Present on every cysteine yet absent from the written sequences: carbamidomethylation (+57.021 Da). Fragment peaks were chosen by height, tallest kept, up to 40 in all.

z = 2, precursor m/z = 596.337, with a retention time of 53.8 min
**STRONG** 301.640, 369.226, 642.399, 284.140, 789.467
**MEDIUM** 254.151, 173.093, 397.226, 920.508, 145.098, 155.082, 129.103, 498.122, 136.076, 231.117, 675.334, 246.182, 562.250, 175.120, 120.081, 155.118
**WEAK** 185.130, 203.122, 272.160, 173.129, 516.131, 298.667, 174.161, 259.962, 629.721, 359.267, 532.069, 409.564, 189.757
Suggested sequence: ATVMFPWIVK
ID confidence: 0.90
Calculated monoisotopic mass: 1190.6522 Da | Share of listed intensity explained: 45% | Backbone bonds with an ion: 6 of 9 | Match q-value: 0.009 | Observed mass: 1190.659 Da
Fragment matches:
- immonium F, 120.081
- y_1-H2O, 129.103
- a_2, 145.098
- b_2-H2O, 155.082
- b_2, 173.093
- y_2, 246.182
- b_3-H2O, 254.151
- b_3, 272.160
- y_3, 359.267
- int PWI, 397.226
- int MFPW, 562.250
- y_5, 642.399
- y_6, 789.467
- y_7, 920.508

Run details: Origin (species): Xenopus laevis. Conditions of this sample: material: calvaria bone (frontoparietal); time: stage NF60 (metamorphic tadpole). The digest was prepared with trypsin. Instrument: Q Exactive HF-X (fragmentation by HCD).